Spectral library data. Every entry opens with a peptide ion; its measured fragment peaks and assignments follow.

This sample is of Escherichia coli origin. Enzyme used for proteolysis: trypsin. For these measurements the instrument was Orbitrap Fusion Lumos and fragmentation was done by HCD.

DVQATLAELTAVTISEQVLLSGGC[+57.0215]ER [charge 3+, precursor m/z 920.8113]
178.287; 353
182.081; 78
183.149; 68
187.108; 46 <a2>
253.119; 100
343.162; 48 <b3>
414.199; 48 <b4>
479.263; 107
497.273; 141
515.248; 41 <b5>
515.284; 72
521.215; 61 <y4>
578.237; 231 <y5>
607.285; 85
610.321; 74 <b6-H2O>
610.357; 85
628.368; 72
665.269; 282 <y6>
699.369; 42 <b7>
727.314; 43
778.353; 160 <y7>
793.039; 62
828.413; 69 <b8>
856.357; 44
891.438; 179 <y8>
908.429; 46
941.496; 40 <b9>
990.506; 48 <y9>
1004.559; 46
1031.509; 52
1042.543; 46 <b10>
1095.570; 57 <b11-H2O>
1118.565; 39 <y10>
1198.057; 62
1212.651; 38 <b12>
1213.563; 999
1247.611; 43 <y11>
1254.600; 38
1326.647; 102
1334.641; 91 <y12>
Match probability: 99%

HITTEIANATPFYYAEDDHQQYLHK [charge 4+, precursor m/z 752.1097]
178.287; 85
186.088; 69 <int. AN>
223.156; 34 <a2>
245.129; 28 <int. PF>
251.151; 58 <b2>
284.172; 35 <y2>
348.191; 43 <b6++>
383.710; 115 <b7++>
408.193; 31 <int. PFY>
440.731; 107 <b8++>
476.250; 284 <b9++>
503.772; 39
518.261; 45 <b10-NH3++>
526.774; 211 <b10++>
582.290; 137 <b5>
651.966; 257 <y15+++>
685.649; 58 <y16+++>
695.375; 219 <b6>
743.353; 27
743.604; 39
747.608; 145 <p-H2O++++>
747.677; 29
747.857; 455 <p-NH3++++>
748.107; 366 <p-NH3++++ M+1>
766.412; 171 <b7>
773.852; 48 <y12++>
855.384; 104 <y13++>
880.455; 102 <b8>
928.918; 67 <y14++>
951.492; 102 <b9>
968.440; 41 <y15-H2O++>
977.444; 999 <y15++>
1027.968; 169 <y16++>
1052.540; 100 <b10>
1063.487; 61 <y17++>
1063.988; 87 <y17++ M+1>
1120.508; 79 <y18++>
1156.530; 30
1383.631; 30 <y11>
1546.696; 37 <y12>
Match probability: 99%

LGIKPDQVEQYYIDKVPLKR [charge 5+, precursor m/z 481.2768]
178.285; 999
178.290; 638
240.099; 83
299.140; 126
323.548; 96 <y8+++>
370.762; 119 <y6++>
376.721; 89 <b7++>
428.275; 219 <y7++>
478.271; 169
484.817; 887 <y8++>
490.776; 134 <b9++>
511.953; 185
513.352; 727 <y4>
518.292; 96
554.805; 247 <b10++>
558.817; 181
566.349; 606 <y9++>
568.568; 81
573.072; 382
573.323; 450
573.574; 481
612.421; 257 <y5>
622.338; 116
627.351; 93
636.336; 103 <b11++>
636.839; 137 <b11++ M+1>
639.347; 175
647.881; 304 <y10++>
664.360; 86 <y16+++>
701.385; 91
711.911; 214 <y11++>
740.514; 91 <y6>
752.433; 166 <b7>
758.914; 148
776.434; 232 <y12++>
851.500; 164 <b8>
855.542; 123 <y7>
980.545; 90 <b9>
1108.601; 157 <b10>
1849.652; 92
Match probability: 99%